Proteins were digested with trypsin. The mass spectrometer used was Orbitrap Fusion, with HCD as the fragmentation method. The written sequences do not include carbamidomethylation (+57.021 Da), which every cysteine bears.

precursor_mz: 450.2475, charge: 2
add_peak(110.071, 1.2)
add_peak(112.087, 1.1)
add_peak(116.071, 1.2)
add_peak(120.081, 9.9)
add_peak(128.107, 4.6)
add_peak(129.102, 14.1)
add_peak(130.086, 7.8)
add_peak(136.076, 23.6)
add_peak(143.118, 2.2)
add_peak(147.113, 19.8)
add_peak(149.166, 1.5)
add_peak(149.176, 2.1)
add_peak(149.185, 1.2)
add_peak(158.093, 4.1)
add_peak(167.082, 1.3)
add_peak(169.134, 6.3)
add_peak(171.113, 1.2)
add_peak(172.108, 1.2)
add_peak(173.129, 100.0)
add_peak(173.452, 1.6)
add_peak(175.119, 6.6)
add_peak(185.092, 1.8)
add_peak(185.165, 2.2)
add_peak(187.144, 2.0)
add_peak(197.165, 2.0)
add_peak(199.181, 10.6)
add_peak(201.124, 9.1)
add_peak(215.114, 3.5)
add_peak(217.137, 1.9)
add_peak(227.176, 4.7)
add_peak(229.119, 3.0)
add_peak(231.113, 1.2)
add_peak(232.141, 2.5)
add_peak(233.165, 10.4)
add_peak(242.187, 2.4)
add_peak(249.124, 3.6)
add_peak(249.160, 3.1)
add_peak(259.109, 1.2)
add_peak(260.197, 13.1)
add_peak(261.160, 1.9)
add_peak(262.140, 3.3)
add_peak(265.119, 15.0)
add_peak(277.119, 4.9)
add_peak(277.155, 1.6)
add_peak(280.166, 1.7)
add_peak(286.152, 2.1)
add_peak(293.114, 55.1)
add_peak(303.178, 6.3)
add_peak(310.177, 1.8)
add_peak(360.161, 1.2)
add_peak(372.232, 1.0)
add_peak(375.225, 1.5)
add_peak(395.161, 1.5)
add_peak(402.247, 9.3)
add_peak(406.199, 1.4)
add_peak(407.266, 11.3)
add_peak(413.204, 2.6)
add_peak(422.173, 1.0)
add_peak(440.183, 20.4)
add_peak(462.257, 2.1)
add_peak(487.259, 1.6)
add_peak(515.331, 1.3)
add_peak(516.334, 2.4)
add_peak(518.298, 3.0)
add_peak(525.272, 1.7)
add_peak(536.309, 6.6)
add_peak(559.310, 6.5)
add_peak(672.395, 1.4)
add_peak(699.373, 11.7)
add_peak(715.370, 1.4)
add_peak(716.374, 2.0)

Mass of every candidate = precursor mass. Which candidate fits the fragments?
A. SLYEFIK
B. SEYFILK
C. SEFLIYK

Option A. Ion types: b and y; matched: 6 for A, 2 for B and 2 for C.

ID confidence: 99%
What each peak is:
120.081 imm F
129.102 y1-H2O
130.086 y1-NH3
136.076 imm Y
147.113 y1
173.129 a2
201.124 b2
233.165 internal FI-CO
242.187 y2-H2O
249.124 internal EF-CO
249.160 internal LY-CO
259.109 internal EF-H2O
260.197 y2
261.160 internal FI
265.119 internal YE-CO
277.119 internal EF
277.155 internal LY
293.114 internal YE
406.199 internal LYE
407.266 y3
422.173 internal YEF-H2O
440.183 internal YEF
518.298 y4-H2O
536.309 y4
699.373 y5